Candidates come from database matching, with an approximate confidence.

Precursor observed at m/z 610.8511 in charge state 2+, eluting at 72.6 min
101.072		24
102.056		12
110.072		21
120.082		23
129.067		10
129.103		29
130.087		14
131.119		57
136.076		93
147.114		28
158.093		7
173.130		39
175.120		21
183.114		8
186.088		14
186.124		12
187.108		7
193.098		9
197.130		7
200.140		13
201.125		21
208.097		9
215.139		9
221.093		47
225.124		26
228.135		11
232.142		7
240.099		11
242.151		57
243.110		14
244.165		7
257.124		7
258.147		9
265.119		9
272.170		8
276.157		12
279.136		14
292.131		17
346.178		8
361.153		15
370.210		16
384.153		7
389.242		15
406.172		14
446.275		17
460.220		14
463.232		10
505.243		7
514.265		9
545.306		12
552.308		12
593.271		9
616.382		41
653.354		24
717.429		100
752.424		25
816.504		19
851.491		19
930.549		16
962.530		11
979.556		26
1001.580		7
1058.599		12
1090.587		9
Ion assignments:
* 147.11 = y1
* 276.16 = y2
* 389.24 = y3
* 552.31 = y4
* 653.35 = y5
* 752.42 = y6
* 851.49 = y7
* 979.56 = y8
* 242.15 = b2
* 370.21 = b3
* 129.10 = y1-H2O
* 130.09 = y1-NH3
* 258.15 = y2-H2O
* 962.53 = y8-NH3
* 1090.59 = y9-NH3
* 545.31 = y9-H2O 2+
* 225.12 = b2-NH3
* 101.07 = imm Q
* 102.06 = imm E
* 136.08 = imm Y
ID: LQQVVTYLEK [almost certain, 99%]
PTMs: none; Formula: C56H93N13O17; Mass error: +5.2 ppm; Intensity explained: 39%; Backbone bonds with an ion: 8 of 9; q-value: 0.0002; Protein's organism: Candida albicans; Precursor neutral mass: 1219.688 Da; Order taken from the database: L1-Q2
Further peaks fit a co-eluting peptide: YGANVTGITLGR [z=2] - y1 175.12, b2 221.09, y2 232.14, b3 292.13, b4 406.17, y4 446.28, b5 505.24, y6 616.38, y7 717.43, y8 816.50, y10 1001.58, y11 1058.60

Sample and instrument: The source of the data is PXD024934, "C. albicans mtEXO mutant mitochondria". Sample origin: Candida albicans. Sample details: material: isolated mitochondria; extract: FASP trypsin digest. The sample was digested using trypsin. Tandem mass spectra were obtained on LTQ Orbitrap Elite by means of HCD fragmentation.